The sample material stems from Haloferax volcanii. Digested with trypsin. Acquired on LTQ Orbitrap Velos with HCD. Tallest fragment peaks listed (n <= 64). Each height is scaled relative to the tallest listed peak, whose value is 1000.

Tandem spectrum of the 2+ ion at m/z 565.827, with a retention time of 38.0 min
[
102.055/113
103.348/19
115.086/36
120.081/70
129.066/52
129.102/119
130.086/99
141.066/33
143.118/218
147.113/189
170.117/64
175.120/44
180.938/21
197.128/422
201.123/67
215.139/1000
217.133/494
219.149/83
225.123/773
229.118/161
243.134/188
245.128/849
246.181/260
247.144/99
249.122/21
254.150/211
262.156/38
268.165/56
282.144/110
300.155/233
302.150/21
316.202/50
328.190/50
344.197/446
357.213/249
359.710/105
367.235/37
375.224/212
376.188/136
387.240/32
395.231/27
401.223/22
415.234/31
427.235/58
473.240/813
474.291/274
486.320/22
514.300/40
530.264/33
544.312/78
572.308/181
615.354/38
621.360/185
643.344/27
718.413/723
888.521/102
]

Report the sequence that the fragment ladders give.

In neutral form, the 2+ precursor at m/z 565.827 has a mass of 1129.639 Da.

Start at 19.018 (water plus a proton) and follow the y series from the C-terminus:
y1 147.113: +128.095 = K
y2 246.181: +99.068 = V
y3 375.224: +129.043 = E
y4 474.291: +99.067 = V
y5 621.360: +147.069 = F
y6 718.413: +97.053 = P
y8 888.521: +170.108 = possibly A + V, or G + L/I (order not shown)
Mass difference, last y ion to MH+: 242.13 = possibly E + L/I, or K + N (order not shown)

The b ladder begins at 1.007 (a proton) and is read from the N-terminus:
b2 243.134: +242.127 = possibly E + L/I, or K + N (order not shown)
b3 300.155: +57.021 = G

Given the precursor mass, the b ion at 300.155 and the y ion at 718.413 break bonds that are 113.09 apart: L/I

Together the steps give {242.127}GLPFVEVK, with each open stretch written as its mass. I and L are not distinguished.

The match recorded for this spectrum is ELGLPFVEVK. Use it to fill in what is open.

242.127 = EL (calculated 242.127)
Its calculated mass is 1129.638 Da, and the precursor gives 1129.639.

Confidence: 0.99
Interpreted peaks: 102.055 a1; 120.081 Imm-F; 129.102 y1-H2O; 130.086 y1-NH3; 147.113 y1; 201.123 internal-VE-CO; 215.139 a2; 217.133 internal-PF-CO; 219.149 internal-FV-CO; 225.123 b2-H2O; 229.118 internal-VE; 243.134 b2; 245.128 internal-PF; 246.181 y2; 247.144 internal-FV; 268.165 internal-GLP; 282.144 b3-H2O; 300.155 b3; 344.197 internal-PFV; 357.213 y3-H2O; 359.710 y6 2+; 375.224 y3; 376.188 internal-FVE; 395.231 b4-H2O; 415.234 internal-GLPF; 473.240 internal-PFVE; 474.291 y4; 572.308 internal-PFVEV; 621.360 y5; 718.413 y6; 888.521 y8